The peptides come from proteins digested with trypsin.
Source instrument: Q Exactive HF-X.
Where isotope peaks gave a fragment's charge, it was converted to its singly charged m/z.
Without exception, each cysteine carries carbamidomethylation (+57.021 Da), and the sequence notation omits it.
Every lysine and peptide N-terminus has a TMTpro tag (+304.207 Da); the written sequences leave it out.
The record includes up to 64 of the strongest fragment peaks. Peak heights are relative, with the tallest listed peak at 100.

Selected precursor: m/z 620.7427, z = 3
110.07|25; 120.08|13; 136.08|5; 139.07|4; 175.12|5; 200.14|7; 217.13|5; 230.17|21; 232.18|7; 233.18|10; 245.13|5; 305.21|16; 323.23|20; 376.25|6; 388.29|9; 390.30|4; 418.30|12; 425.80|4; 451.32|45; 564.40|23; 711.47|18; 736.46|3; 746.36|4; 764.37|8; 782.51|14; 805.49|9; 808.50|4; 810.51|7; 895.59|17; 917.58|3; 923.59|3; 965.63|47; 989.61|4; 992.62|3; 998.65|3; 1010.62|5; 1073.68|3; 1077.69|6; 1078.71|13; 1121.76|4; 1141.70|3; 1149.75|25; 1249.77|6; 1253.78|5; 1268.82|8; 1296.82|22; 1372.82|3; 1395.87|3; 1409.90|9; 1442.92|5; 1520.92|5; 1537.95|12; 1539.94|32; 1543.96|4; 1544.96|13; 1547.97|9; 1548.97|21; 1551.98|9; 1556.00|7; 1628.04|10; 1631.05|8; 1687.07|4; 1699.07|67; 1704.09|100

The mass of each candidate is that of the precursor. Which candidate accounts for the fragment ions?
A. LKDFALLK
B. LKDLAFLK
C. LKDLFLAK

Option B: LKDLAFLK. b and y ions with a match: 10 for A, 14 for B and 10 for C.

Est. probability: 99%
Fragment annotation: 451.32 [y1], 564.40 [y2], 711.47 [y3], 782.51 [y4], 895.59 [y5], 1010.62 [y6], 1442.92 [y7], 418.30 [b1], 425.80 [b2(2+)], 965.63 [b3], 1078.71 [b4], 1149.75 [b5], 1296.82 [b6], 1409.90 [b7], 992.62 [y6-H2O], 390.30 [a1], 1121.76 [a5], 1268.82 [a6], 120.08 [Imm-F], 305.21 [intact tag]